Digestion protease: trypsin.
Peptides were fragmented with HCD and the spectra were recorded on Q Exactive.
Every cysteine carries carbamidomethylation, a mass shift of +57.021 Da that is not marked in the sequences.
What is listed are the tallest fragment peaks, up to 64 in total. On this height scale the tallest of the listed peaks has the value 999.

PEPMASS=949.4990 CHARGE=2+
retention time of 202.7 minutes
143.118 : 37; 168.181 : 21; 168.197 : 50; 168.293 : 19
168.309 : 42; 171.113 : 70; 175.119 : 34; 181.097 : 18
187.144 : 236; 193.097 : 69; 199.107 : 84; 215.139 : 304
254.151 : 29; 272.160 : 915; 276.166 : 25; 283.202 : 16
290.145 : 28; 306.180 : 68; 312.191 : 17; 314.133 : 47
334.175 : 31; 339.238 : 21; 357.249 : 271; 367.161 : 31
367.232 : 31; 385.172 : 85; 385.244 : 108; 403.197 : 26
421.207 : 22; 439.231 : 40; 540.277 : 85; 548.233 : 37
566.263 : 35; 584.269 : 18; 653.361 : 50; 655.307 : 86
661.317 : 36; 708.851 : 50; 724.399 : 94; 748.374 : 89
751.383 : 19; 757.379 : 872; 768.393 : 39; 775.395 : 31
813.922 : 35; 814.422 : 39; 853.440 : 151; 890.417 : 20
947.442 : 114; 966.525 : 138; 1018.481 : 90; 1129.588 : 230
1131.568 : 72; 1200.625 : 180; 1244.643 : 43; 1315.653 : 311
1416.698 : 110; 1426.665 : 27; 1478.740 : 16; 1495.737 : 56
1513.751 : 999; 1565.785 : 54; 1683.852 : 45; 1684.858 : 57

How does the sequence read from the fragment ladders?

In neutral form, the 2+ precursor at m/z 949.4990 has a mass of 1896.983 Da.

Starting from water plus a proton (19.018), the y series reads from the C-terminus:
y1 175.119: +156.101 = R
y2 276.166: +101.047 = T
y3 439.231: +163.065 = Y
y4 540.277: +101.046 = T
y5 653.361: +113.084 = L/I
y6 724.399: +71.038 = A
y7 853.440: +129.041 = E
y8 966.525: +113.085 = L/I
y9 1129.588: +163.063 = Y
y10 1200.625: +71.037 = A
y11 1315.653: +115.028 = maybe D
y12 1416.698: +101.045 = T
y13 1513.751: +97.053 = P
y15 1683.852: +170.101 = a gap that may be A + V, or G + L/I (this step gives no order)
From the last y ion to the intact peptide (MH+): 214.14 = a gap that may be L/I + T (this step gives no order)

b series, read from the N-terminus, beginning at a proton (1.007):
b2 215.139: +214.132 = a gap that may be L/I + T (this step gives no order)
b3 272.160: +57.021 = G
b4 385.244: +113.084 = L/I

Reading, N- to C-terminus: [214.132 Da]GLPT[115.028 Da]AYLEALTYTR (unresolved stretches are given as masses). Any L could be I.

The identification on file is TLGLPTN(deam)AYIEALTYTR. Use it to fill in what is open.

- TL: calculated 214.132, observed 214.132
- N(deam): calculated 115.027, observed 115.028
Whole peptide: calculated 1896.983 Da, measured 1896.983.

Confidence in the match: 99%
Assigned peaks:
  175.119 y1
  276.166 y2
  439.231 y3
  540.277 y4
  653.361 y5
  724.399 y6
  853.440 y7
  966.525 y8
  1129.588 y9
  1200.625 y10
  1315.653 y11
  1416.698 y12
  708.851 y12++
  1513.751 y13
  757.379 y13++
  813.922 y14++
  1683.852 y15
  215.139 b2
  272.160 b3
  385.244 b4
  1495.737 y13-H2O
  748.374 y13-H2O++
  254.151 b3-H2O
  367.232 b4-H2O
  187.144 a2
  357.249 a4
  143.118 internal-LG-CO
  171.113 internal-LG
  181.097 internal-PT-H2O
  199.107 internal-PT
  312.191 internal-LPT
  314.133 internal-PTN(deam)
  385.172 internal-PTN(deam)A
  548.233 internal-PTN(deam)AY
  661.317 internal-PTN(deam)AYI
  814.422 y14++ isotope
  1684.858 y15 isotope